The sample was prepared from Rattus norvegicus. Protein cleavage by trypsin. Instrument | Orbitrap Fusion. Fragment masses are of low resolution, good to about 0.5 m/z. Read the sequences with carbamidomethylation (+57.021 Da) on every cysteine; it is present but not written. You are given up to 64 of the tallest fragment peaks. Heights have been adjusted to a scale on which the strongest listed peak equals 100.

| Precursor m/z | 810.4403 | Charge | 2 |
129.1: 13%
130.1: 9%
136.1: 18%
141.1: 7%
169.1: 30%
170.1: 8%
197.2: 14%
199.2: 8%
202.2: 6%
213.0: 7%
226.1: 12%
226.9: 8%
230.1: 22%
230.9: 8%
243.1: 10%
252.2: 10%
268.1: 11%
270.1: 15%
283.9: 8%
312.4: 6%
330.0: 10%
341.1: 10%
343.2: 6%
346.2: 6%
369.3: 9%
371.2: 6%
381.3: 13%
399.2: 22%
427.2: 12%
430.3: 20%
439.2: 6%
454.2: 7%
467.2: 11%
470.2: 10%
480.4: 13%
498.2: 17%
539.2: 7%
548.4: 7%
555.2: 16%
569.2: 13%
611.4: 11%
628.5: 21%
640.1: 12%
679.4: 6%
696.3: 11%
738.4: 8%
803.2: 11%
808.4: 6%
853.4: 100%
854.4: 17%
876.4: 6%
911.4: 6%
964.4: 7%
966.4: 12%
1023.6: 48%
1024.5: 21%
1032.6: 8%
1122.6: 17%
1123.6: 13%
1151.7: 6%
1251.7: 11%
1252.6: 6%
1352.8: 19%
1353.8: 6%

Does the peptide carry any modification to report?
No, there is none to report.

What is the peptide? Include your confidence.
VPATEVGLPQPTPSAR
ID confidence: 0.99

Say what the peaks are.
a2 at 169.1, b2 at 197.2, b3 at 268.1, a4 at 341.1, b4 at 369.3, y8^2 at 427.2, y4 at 430.3, a5 at 470.2, b5-18 at 480.4, b5 at 498.2, a6 at 569.2, y6-17 at 611.4, y6 at 628.5, y7-18 at 738.4, y8 at 853.4, y8 M+1 at 854.4, y9 at 966.4, y10 at 1023.6, y10 M+1 at 1024.5, y11 at 1122.6, y11 M+1 at 1123.6, y12 at 1251.7, y12 M+1 at 1252.6, y13 at 1352.8, y13 M+1 at 1353.8

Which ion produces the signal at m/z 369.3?
Peak m/z 369.3 -> b4: the first 4 residues (VPAT), charge 1+.

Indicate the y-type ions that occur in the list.
y4, y6, y8, y9, y10, y11, y12 and y13.

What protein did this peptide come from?
Proline rich 36 (Prr36, D3ZUH5), residues 194 to 209.